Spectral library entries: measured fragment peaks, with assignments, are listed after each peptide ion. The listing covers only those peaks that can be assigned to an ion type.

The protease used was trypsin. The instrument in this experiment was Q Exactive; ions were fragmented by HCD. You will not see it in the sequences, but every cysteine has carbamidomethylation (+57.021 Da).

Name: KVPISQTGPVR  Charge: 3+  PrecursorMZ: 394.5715
> 101.07|0.24 (immonium Q)
> 127.09|0.06 (int. GP-CO)
> 155.08|0.11 (int. GP)
> 158.09|0.06 (y_1-NH3)
> 169.13|0.10 (int. VP-CO)
> 175.12|0.53 (y_1)
> 186.12|0.21 (y_3(2+))
> 197.13|0.08 (int. VP)
> 210.16|0.09 (b_2-H2O)
> 211.14|0.33 (b_2-NH3)
> 216.10|0.06 (int. SQ)
> 228.17|0.14 (b_2)
> 274.19|0.11 (y_2)
> 320.19|0.06 (y_6-H2O(2+))
> 325.23|0.12 (b_3)
> 354.21|0.07 (y_3-NH3)
> 371.24|0.51 (y_3)
> 410.31|0.10 (a_4)
> 411.24|0.13 (y_4-NH3)
> 421.28|0.09 (b_4-NH3)
> 426.24|0.10 (int. PISQ)
> 428.26|1.00 (y_4)
> 438.31|0.22 (b_4)
> 468.77|0.09 (y_9-H2O(2+))
> 507.33|0.10 (b_5-H2O)
> 529.31|0.93 (y_5)
> 639.36|0.08 (y_6-H2O)
> 640.34|0.23 (y_6-NH3)
> 726.39|0.42 (y_7-H2O)
> 744.40|0.14 (y_7)
> 839.48|0.09 (y_8-H2O)
ID confidence: near certain, 99%

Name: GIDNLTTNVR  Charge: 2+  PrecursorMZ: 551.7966
> 143.12|0.89 (a_2)
> 171.11|0.26 (b_2)
> 175.12|0.15 (y_1)
> 200.14|0.04 (int. NL-CO)
> 228.13|0.03 (int. NL)
> 230.08|0.15 (int. DN)
> 274.19|0.05 (y_2)
> 286.14|0.07 (b_3)
> 343.16|0.05 (int. IDN)
> 371.20|0.04 (y_3-NH3)
> 383.15|0.10 (b_4-NH3)
> 388.23|0.09 (y_3)
> 400.18|0.05 (b_4)
> 489.28|0.28 (y_4)
> 496.24|0.03 (b_5-NH3)
> 513.27|0.04 (b_5)
> 572.32|0.04 (y_5-H2O)
> 590.33|1.00 (y_5)
> 703.41|0.26 (y_6)
> 800.43|0.04 (y_7-NH3)
> 817.45|0.26 (y_7)
> 829.40|0.06 (b_8)
> 914.47|0.04 (y_8-H2O)
> 915.45|0.14 (y_8-NH3)
> 932.48|0.58 (y_8)
ID confidence: near certain, 99%

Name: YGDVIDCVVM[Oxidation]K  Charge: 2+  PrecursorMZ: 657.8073
> 129.10|0.05 (y_1-H2O)
> 136.08|1.00 (immonium Y)
> 147.11|0.05 (y_1)
> 193.10|0.06 (a_2)
> 221.09|0.11 (b_2)
> 230.15|0.03 (y_2-CH4SO)
> 247.11|0.04 (int. VM[Oxidation])
> 272.12|0.06 (int. GDV)
> 276.06|0.03 (int. DC)
> 276.14|0.03 (y_2-H2O)
> 294.15|0.13 (y_2)
> 329.22|0.06 (y_3-CH4SO)
> 336.12|0.52 (b_3)
> 375.13|0.04 (int. DCV)
> 393.22|0.09 (y_3)
> 407.19|0.20 (a_4)
> 435.19|0.04 (b_4)
> 474.20|0.03 (int. DCVV)
> 492.29|0.03 (y_4)
> 652.32|0.07 (y_5)
> 703.35|0.16 (y_6-CH4SO)
> 767.34|0.21 (y_6)
> 816.43|0.20 (y_7-CH4SO)
> 880.43|0.15 (y_7)
> 915.49|0.05 (y_8-CH4SO)
> 1030.52|0.04 (y_9-CH4SO)
> 1151.54|0.07 (y_10)
ID confidence: near certain, 99%

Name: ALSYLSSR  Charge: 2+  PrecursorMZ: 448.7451
> 112.09|0.02 (immonium R-NH3)
> 136.08|0.11 (immonium Y)
> 157.13|0.68 (a_2)
> 158.09|0.02 (y_1-NH3)
> 175.12|0.13 (y_1)
> 185.13|0.20 (b_2)
> 201.12|0.03 (int. LS)
> 223.11|0.13 (int. SY-CO)
> 251.10|0.09 (int. SY)
> 254.15|0.03 (b_3-H2O)
> 262.15|0.03 (y_2)
> 272.16|0.05 (b_3)
> 332.16|0.04 (y_3-NH3)
> 349.18|0.16 (y_3)
> 364.18|0.02 (int. LSY)
> 445.24|0.03 (y_4-NH3)
> 462.27|0.29 (y_4)
> 625.33|0.20 (y_5)
> 694.35|0.05 (y_6-H2O)
> 712.36|1.00 (y_6)
> 825.45|0.03 (y_7)
ID confidence: near certain, 99%

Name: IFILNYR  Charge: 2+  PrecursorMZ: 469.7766
> 120.08|0.57 (immonium F)
> 136.08|0.15 (immonium Y)
> 158.09|0.06 (y_1-NH3)
> 175.12|0.19 (y_1)
> 228.13|0.03 (int. LN)
> 233.17|0.64 (a_2)
> 261.16|0.33 (b_2)
> 321.16|0.07 (y_2-NH3)
> 435.20|0.09 (y_3-NH3)
> 452.23|0.11 (y_3)
> 548.28|0.03 (y_4-NH3)
> 565.31|0.52 (y_4)
> 678.39|1.00 (y_5)
> 825.46|0.53 (y_6)
ID confidence: near certain, 98%

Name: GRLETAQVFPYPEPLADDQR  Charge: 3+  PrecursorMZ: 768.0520
> 101.07|0.08 (immonium Q)
> 120.08|0.84 (immonium F)
> 136.08|0.09 (immonium Y)
> 183.15|0.08 (int. PL-CO)
> 199.11|0.16 (int. PE-CO)
> 211.14|0.05 (int. PL)
> 217.13|0.04 (int. FP-CO)
> 227.10|0.23 (int. PE)
> 233.13|0.43 (int. PY-CO)
> 245.13|0.07 (int. FP)
> 261.12|0.18 (int. PY)
> 303.18|0.51 (y_2)
> 314.67|0.04 (b_6(2+))
> 378.70|0.11 (b_7(2+))
> 407.71|0.26 (y_7(2+))
> 418.21|0.10 (y_3)
> 419.23|0.05 (b_8-H2O(2+))
> 428.24|0.12 (b_8(2+))
> 437.24|0.05 (int. PEPL)
> 512.24|0.06 (y_9-NH3(2+))
> 520.76|0.16 (y_9(2+))
> 533.23|0.05 (y_4)
> 604.27|0.16 (y_5)
> 628.34|0.09 (b_6)
> 650.81|0.04 (y_11(2+))
> 717.35|0.07 (y_6)
> 724.35|0.04 (y_12(2+))
> 728.40|0.04 (a_7)
> 756.40|0.50 (b_7)
> 814.41|0.85 (y_7)
> 827.47|0.30 (a_8)
> 855.47|0.65 (b_8)
> 943.45|0.09 (y_8)
> 974.54|0.29 (a_9)
> 1002.54|0.60 (b_9)
> 1040.50|1.00 (y_9)
> 1203.56|0.11 (y_10)
> 1234.66|0.17 (a_11)
> 1262.65|0.20 (b_11)
> 1300.62|0.58 (y_11)
ID confidence: near certain, 99%